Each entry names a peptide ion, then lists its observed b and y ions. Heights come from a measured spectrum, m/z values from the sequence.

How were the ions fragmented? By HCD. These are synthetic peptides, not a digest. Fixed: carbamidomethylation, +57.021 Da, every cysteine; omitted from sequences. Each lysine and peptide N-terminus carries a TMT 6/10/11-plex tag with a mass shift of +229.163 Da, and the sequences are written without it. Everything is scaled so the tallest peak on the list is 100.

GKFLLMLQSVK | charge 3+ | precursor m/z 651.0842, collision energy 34
322.728	3	b2++
345.721	2	y4++
376.276	38	y1+
396.263	7	b3++
402.263	2	y5++
452.805	40	b4++
475.344	20	y2+
509.347	72	b5++
562.376	55	y3+
574.867	100	b6++
631.409	76	b7++
690.435	42	y4+
695.438	48	b8++
738.954	17	b9++
788.488	5	b10++
791.518	1	b3+
803.519	21	y5+
904.602	3	b4+
934.559	12	y6+
1017.686	5	b5+
1047.643	5	y7+
1148.727	4	b6+
1160.727	1	y8+
1261.811	2	b7+

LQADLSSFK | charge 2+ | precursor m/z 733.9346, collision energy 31
343.254	73	b1+
471.313	50	b2+
542.350	20	b3+
610.376	27	y3+
657.377	100	b4+
697.408	39	y4+
770.461	17	b5+
810.492	61	y5+
857.493	14	b6+
925.519	23	y6+
996.556	21	y7+
1124.615	30	y8+

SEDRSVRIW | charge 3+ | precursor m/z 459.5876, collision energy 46
205.097	36	y1+
317.202	78	b1+
318.181	10	y2+
359.190	51	b4++
402.706	33	b5++
408.746	9	y6++
446.245	82	b2+
452.240	22	b6++
466.259	8	y7++
530.780	7	y8++
561.272	100	b3+
573.351	24	y4+
660.383	52	y5+
717.373	5	b4+
804.405	4	b5+
903.473	8	b6+

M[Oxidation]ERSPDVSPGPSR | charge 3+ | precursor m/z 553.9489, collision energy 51
175.119	78	y1+
180.106	2	y3++
257.143	8	y5++
262.151	4	y2+
331.678	2	b3++
359.204	21	y3+
377.206	4	b1+
416.225	48	y4+
481.234	10	b6++
506.248	3	b2+
513.278	100	y5+
577.799	6	y11++
600.310	44	y6+
642.321	10	y12++
699.378	81	y7+
814.405	14	y8+
911.458	30	y9+
998.490	13	y10+

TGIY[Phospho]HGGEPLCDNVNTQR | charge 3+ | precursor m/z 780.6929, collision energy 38
175.119	36	y1+
303.178	9	y2+
331.218	12	b1+
388.239	20	b2+
404.225	12	y3+
441.210	74	b5++
469.720	75	b6++
498.231	69	b7++
501.323	52	b3+
518.268	31	y4+
562.752	100	b8++
608.791	15	y10++
611.279	38	b9++
617.337	9	y5+
667.821	6	b10++
731.379	61	y6+
744.353	47	b4+
805.350	5	b12++
846.406	29	y7+
881.412	16	b5+
938.433	6	b6+
1006.437	62	y8+
1119.521	23	y9+
1124.498	25	b8+
1216.574	69	y10+
1459.659	9	y13+

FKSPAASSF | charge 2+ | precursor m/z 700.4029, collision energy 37
166.086	16	y1+
253.118	13	y2+
340.150	1	y3+
377.239	11	b1+
459.794	4	b4++
495.313	100	b5++
530.831	81	b6++
574.347	56	b7++
579.277	8	y6+
617.863	27	b8++
666.309	2	y7+
734.497	13	b2+
821.529	14	b3+
989.618	14	b5+
1023.567	13	y8+
1060.656	12	b6+
1147.688	4	b7+

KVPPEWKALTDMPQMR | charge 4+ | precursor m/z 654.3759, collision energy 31
175.119	18	y1+
266.139	1	y4++
294.218	31	b1++
306.159	2	y2+
343.752	100	b2++
392.278	10	b3++
505.326	14	b5++
518.332	11	b7+++
531.271	7	y4+
542.011	15	b8+++
579.706	15	b9+++
587.428	9	b1+
598.366	3	b6++
613.388	6	b10+++
643.669	35	y14+++
651.731	90	b11+++
662.311	42	y5+
686.497	15	b2+
695.411	12	b12+++
710.386	4	y10++
770.448	5	b14+++
777.338	3	y6+
803.426	7	y11++
814.128	2	b15+++
867.947	2	y12++
878.386	6	y7+
916.473	12	y13++
965.000	25	y14++
977.092	1	b11++
991.470	3	y8+
1014.534	1	y15++
1062.507	3	y9+